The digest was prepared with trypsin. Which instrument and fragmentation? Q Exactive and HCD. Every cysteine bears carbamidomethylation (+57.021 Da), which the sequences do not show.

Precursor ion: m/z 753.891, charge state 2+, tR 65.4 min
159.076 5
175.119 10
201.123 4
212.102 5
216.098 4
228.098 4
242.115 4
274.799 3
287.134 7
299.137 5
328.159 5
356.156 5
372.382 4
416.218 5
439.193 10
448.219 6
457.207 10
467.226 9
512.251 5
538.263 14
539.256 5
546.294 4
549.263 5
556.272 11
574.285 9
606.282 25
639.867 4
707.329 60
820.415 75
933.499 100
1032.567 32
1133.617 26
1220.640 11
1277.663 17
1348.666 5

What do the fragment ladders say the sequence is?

Neutral mass 1505.767 Da (precursor m/z 753.891, 2+).

y ions in order from the C-terminus, measured from water plus a proton (19.018):
y1 175.119: +156.101 = R
y ion 448.219: +273.100 = a gap that fits C(+57.02) + L/I, or S + W (order open)
y ion 549.263: +101.044 = T
y ion 606.282: +57.019 = G
y ion 707.329: +101.047 = T
y ion 820.415: +113.086 = L/I
y ion 933.499: +113.084 = L/I
y ion 1032.567: +99.068 = V
y ion 1133.617: +101.050 = T
y ion 1220.640: +87.023 = S
y ion 1277.663: +57.023 = G
Between the last y ion and the whole peptide (MH+): 229.11 = a gap that fits Q + T (order open)

b series, N-terminal end first, starting from the mass of a proton (1.007):
b2 159.076: +158.069 = a gap that fits A + S, or G + T (order open)
b ion 287.134: +128.058 = a gap that fits Q, or A + G (order open)
b ion 574.285: +287.151 = a gap that fits M + R (order open)

Across the two ladders, b 159.076 to the complement of y 1277.663: 71.04 = A

Partial sequence: {158.069}AGSTVLLTGT{273.100}R. Leu and Ile weigh the same, so both are written L.

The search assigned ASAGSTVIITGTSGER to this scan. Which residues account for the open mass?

158.069: AS, 158.069 by calculation
273.100: SGE, 273.096 by calculation
Calculated mass 1505.769 Da; observed 1505.767 Da.

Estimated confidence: 0.99
Fragment annotation:
175.12  y1
448.22  y4
549.26  y5
606.28  y6
707.33  y7
820.42  y8
933.50  y9
1032.57  y10
1133.62  y11
1220.64  y12
1277.66  y13
159.08  b2
287.13  b4
574.29  b7
212.10  b3-H2O
356.16  b5-H2O
457.21  b6-H2O
556.27  b7-H2O
201.12  TV internal
216.10  SAG internal